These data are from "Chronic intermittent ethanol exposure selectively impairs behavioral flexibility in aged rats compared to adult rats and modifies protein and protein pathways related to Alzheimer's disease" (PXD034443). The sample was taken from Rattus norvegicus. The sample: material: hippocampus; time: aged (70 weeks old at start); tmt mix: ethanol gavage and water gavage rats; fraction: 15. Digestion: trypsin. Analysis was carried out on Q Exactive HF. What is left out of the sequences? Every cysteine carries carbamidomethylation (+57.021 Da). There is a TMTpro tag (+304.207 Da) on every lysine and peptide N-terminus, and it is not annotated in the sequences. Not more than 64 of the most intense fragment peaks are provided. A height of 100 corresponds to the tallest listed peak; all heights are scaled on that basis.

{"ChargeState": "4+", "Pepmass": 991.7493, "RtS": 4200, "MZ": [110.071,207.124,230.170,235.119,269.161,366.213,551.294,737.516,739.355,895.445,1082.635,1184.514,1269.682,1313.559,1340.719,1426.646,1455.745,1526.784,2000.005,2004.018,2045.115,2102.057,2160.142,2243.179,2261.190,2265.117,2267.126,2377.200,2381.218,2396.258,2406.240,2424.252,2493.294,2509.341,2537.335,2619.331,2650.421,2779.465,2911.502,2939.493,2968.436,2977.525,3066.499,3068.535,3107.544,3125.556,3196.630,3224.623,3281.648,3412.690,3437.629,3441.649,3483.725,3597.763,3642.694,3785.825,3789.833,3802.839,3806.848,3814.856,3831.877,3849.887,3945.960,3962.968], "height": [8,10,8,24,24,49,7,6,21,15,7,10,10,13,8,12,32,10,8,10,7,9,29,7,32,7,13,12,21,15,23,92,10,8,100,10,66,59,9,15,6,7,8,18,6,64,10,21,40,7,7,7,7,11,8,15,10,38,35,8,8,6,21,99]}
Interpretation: KSEEEEDASKDTYIIECEGVGMANPHL
Conf.: very high
Chemical formula: C151[13C]21H274N36[15N]6O59S2
Monoisotopic mass: 3962.9699 Da
Error: -0.5 ppm
Share of listed intensity explained: 18%
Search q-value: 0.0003
Protein match: RNA 3'-terminal phosphate cyclase (Rtca, A0A8I6AF49)
Organism: Rattus norvegicus
Measured neutral mass: 3962.968 Da
Matched peaks: imm H (110.071), y2 (269.161), y3 (366.213), y5 (551.294), b1 (737.516), y7 (739.355), y9 (895.445), b4 (1082.635), y11 (1184.514), b14++ (1269.682), y12 (1313.559), b6 (1340.719), y13 (1426.646), b7 (1455.745), b8 (1526.784), b26-H2O (3814.856)